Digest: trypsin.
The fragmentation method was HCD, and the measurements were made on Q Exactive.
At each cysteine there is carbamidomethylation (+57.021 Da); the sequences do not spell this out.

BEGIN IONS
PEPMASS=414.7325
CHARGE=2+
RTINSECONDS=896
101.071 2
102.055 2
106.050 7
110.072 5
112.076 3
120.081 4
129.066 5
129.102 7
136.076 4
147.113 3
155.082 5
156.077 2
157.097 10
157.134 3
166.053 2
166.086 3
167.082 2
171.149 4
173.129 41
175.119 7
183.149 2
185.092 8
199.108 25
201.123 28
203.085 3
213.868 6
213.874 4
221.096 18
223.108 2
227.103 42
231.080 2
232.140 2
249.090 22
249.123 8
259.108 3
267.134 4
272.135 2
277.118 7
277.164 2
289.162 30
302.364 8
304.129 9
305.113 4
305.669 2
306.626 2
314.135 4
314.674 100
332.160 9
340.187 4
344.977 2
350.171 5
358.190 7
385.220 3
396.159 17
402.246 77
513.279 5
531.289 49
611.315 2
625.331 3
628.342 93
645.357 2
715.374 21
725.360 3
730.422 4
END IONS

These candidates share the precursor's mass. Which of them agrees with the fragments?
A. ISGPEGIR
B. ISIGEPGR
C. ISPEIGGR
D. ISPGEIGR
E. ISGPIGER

ISPEIGGR, listed as C. Ion types: b and y; matched: 6 for A, 7 for B, 10 for C, 8 for D and 6 for E.

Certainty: 0.99
Identified fragments: immonium E = 102.055, int(SP-CO) = 157.097, int(SP-H2O) = 167.082, a2 = 173.129, y1 = 175.119, int(SP) = 185.092, int(PE-CO) = 199.108, b2 = 201.123, int(PE) = 227.103, y2 = 232.140, y3-NH3 = 272.135, y3 = 289.162, y6-H2O^2 = 305.669, int(SPE) = 314.135, y6^2 = 314.674, int(PEI) = 340.187, y7^2 = 358.190, y4-NH3 = 385.220, y4 = 402.246, y5-H2O = 513.279, y5 = 531.289, y6-NH3 = 611.315, y6 = 628.342, y7 = 715.374